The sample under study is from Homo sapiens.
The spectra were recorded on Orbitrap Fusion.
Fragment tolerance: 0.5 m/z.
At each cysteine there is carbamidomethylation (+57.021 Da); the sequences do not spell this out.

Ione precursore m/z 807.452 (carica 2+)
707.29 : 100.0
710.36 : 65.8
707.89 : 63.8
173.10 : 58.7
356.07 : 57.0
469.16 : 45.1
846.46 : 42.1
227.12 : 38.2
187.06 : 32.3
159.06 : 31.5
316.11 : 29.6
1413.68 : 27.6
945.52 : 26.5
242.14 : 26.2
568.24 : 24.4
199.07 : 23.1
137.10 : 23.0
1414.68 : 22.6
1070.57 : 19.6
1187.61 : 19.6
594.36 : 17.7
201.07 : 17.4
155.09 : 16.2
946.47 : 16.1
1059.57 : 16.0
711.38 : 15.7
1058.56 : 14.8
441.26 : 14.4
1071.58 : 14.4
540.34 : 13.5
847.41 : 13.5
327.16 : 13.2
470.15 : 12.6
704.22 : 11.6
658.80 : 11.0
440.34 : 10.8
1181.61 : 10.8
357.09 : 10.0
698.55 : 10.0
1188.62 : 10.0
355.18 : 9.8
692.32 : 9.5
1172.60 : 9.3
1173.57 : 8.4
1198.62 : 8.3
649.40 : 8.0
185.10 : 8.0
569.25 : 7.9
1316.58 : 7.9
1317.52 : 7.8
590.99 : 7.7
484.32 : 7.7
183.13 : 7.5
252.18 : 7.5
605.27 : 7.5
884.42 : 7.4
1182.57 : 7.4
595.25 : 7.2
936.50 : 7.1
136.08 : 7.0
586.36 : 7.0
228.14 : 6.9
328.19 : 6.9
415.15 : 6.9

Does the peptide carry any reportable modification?
Yes, it is modified: a heavy SILAC label on K8 and a heavy SILAC label on K14.

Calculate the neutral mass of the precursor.
First m/z − 1.00728, then × 2: 1612.889 Da.

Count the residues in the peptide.
Length: 14 residues.

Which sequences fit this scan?
TVPEELVK[Label:13C(6)15N(2)]PEELSK[Label:13C(6)15N(2)] (99%)

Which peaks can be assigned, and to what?
155.09 = y1; 242.14 = y2; 355.18 = y3; 484.32 = y4; 710.36 = y6; 846.46 = y7; 945.52 = y8; 1058.56 = y9; 1187.61 = y10; 594.36 = y10++; 1316.58 = y11; 658.80 = y11++; 1413.68 = y12; 707.29 = y12++; 201.07 = b2; 137.10 = y1-H2O; 692.32 = y6-H2O; 698.55 = y12-H2O++; 183.13 = b2-H2O; 173.10 = a2; 711.38 = y6 13C; 847.41 = y7 13C; 946.47 = y8 13C; 1188.62 = y10 13C; 1317.52 = y11 13C; 1414.68 = y12 13C

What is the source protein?
Pre-mRNA-processing factor 19 (PRPF19, Q9UMS4), residues 193 to 206.

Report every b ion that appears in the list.
b2.

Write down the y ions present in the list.
y1, y2, y3, y4, y6, y7, y8, y9, y10, y11 and y12.

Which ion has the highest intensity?
mz=707.29; ion=y12++; description=the last 12 residues (PEELVKPEELSK), charge 2+